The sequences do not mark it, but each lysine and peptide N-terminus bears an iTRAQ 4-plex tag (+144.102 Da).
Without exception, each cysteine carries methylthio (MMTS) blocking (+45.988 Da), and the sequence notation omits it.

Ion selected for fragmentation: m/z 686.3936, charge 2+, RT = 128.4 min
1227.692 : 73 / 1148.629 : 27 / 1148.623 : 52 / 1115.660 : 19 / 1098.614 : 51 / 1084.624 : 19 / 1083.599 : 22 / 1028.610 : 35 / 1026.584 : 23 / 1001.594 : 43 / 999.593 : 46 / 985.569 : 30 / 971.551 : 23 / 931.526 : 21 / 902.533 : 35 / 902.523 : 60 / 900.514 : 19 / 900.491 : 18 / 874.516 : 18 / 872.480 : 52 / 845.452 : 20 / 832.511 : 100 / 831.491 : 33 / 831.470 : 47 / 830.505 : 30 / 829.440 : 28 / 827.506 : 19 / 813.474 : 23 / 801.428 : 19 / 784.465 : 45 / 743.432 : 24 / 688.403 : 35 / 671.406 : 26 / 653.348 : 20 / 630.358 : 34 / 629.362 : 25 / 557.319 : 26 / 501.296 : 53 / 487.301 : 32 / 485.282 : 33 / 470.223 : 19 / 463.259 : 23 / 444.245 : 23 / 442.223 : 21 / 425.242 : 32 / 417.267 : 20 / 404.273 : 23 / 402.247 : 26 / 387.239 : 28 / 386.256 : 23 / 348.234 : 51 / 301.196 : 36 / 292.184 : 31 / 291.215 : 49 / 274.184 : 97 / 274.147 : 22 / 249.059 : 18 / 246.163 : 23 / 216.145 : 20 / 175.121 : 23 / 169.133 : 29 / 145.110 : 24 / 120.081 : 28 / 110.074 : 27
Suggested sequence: ELLELAGLDVR
Confidence: confident
Alternative assignments: none found
Mods: only the fixed ones
Calculated mass: 1370.7891 Da
Error: -12.0 ppm
Cleavages seen: 8 of 10
Species: Acidithiobacillus ferrooxidans
Neutral mass: 1370.773 Da
Residues whose order the peaks leave open: G7-D9
Ions assigned: 274.184 y2; 872.480 y8; 1098.614 b9; 630.358 y6; 985.569 y9; 387.239 b2; 629.362 b4; 145.110 tag ion; 743.432 y7; 175.121 y1; 813.474 b6; 274.147 b1

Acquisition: Sample: Acidithiobacillus ferrooxidans ATCC 53993. The sample: strain: ATCC 53993; material: cells; itraq mix: control (114), adapted to 100 mM CdSO4 (115), 60 min shock in 75 mM CdSO4 (116). The protease used was trypsin. Spectra from TripleTOF 5600.